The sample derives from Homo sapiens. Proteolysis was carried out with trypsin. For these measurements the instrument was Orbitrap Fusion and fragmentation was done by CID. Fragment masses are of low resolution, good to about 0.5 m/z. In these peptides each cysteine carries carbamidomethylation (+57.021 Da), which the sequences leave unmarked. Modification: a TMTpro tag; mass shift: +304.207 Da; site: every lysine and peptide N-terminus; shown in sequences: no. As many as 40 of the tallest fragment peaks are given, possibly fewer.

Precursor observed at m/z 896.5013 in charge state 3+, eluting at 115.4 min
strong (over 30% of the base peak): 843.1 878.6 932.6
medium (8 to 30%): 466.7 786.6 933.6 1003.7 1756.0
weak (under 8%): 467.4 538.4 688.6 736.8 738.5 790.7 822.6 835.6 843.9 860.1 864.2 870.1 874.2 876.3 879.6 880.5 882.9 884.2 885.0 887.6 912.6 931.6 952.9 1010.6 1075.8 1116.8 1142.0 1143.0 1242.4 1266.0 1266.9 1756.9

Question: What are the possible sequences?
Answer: SLRPEMENNPVLAPPSLSK
P(correct): 99%

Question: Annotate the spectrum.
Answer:
- b13²⁺, 878.6
- y6, 932.6
- b12²⁺, 843.1
- y6²⁺, 466.7
- b11²⁺, 786.6
- y6 M+1, 933.6
- y7, 1003.7
- b13, 1756.0
- b5, 887.6
- b13 M+1, 1756.9
- y8, 1116.8
- b10²⁺, 736.8
- b9²⁺, 688.6
- y4, 738.5
- y2, 538.4
- b17²⁺, 1075.8

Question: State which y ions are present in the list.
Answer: y2, y4, y6, y7 and y8.

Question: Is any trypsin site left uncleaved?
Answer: There are none.

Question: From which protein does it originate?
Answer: Insulin-like growth factor 1 receptor (IGF1R, P08069), residues 1093 to 1111.

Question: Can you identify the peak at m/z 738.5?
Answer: The peak at m/z 738.5 belongs to y4, i.e. the last 4 residues (SLSK), charge 1+.